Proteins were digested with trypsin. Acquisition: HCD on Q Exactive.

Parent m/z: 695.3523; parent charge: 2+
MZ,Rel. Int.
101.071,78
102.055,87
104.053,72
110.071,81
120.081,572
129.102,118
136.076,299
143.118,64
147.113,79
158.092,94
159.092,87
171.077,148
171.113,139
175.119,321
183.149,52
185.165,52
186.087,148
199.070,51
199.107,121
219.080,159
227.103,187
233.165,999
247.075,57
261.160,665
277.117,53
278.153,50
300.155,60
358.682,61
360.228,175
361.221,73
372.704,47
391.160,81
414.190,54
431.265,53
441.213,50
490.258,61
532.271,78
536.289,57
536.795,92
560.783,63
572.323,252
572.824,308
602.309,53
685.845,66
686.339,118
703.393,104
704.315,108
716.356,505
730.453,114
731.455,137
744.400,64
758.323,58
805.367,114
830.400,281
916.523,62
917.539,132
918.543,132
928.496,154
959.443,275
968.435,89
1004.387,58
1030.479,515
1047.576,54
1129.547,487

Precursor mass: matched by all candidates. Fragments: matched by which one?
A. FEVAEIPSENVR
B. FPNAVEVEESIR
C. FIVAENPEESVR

C, that is, FIVAENPEESVR.

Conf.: 99%
Identified fragments: 102.06 imm(E) | 120.08 imm(F) | 143.12 int. VA-CO | 158.09 y1-NH3 | 171.11 int. VA | 175.12 y1 | 199.11 int. PE-CO | 227.10 int. PE | 233.17 a2 | 261.16 b2 | 300.16 int. VAE | 358.68 y6++ | 360.23 b3 | 361.22 y3 | 431.27 b4 | 490.26 y4 | 716.36 y6 | 830.40 y7 | 959.44 y8 | 1030.48 y9 | 1129.55 y10